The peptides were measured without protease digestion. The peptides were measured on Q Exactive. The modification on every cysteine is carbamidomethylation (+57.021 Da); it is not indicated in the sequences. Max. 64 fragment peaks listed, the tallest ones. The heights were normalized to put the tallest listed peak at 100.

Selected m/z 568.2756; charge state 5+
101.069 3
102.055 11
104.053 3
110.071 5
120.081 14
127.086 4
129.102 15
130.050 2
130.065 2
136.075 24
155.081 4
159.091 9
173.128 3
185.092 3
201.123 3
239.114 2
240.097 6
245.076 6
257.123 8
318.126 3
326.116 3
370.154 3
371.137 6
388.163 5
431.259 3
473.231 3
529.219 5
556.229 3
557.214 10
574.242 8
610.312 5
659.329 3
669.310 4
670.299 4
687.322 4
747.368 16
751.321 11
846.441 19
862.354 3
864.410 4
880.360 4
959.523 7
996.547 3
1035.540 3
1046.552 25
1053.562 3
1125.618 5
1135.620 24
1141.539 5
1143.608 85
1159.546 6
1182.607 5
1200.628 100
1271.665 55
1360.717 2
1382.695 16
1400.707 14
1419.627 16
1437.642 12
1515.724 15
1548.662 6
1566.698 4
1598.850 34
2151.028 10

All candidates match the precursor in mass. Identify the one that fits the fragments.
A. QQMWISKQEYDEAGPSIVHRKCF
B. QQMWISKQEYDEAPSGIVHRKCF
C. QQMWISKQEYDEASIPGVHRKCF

QQMWISKQEYDEAGPSIVHRKCF, labeled A.

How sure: almost certain, 99%
What each peak is: 102.055 imm(E), 104.053 imm(M), 110.071 imm(H), 120.081 imm(F), 127.086 internal GP-CO, 136.075 imm(Y), 155.081 internal GP, 159.091 imm(W), 173.128 internal IS-CO, 185.092 internal PS, 201.123 internal IS, 239.114 b2-H2O, 240.097 b2-NH3, 245.076 internal DE, 257.123 b2, 318.126 internal MW, 326.116 y2, 370.154 b3-H2O, 371.137 b3-NH3, 388.163 b3, 473.231 internal SKQE, 556.229 b4-H2O, 557.214 b4-NH3, 574.242 b4, 610.312 y4, 659.329 a5, 669.310 b5-H2O, 670.299 b5-NH3, 687.322 b5, 747.368 y5, 846.441 y6, 959.523 y7, 1046.552 y8, 1141.539 b9-H2O, 1143.608 y9, 1159.546 b9, 1182.607 y10-H2O, 1200.628 y10, 1271.665 y11, 1382.695 y12-H2O, 1400.707 y12, 1419.627 b11-H2O, 1437.642 b11, 1515.724 y13, 1548.662 b12-H2O, 1566.698 b12, 2151.028 y18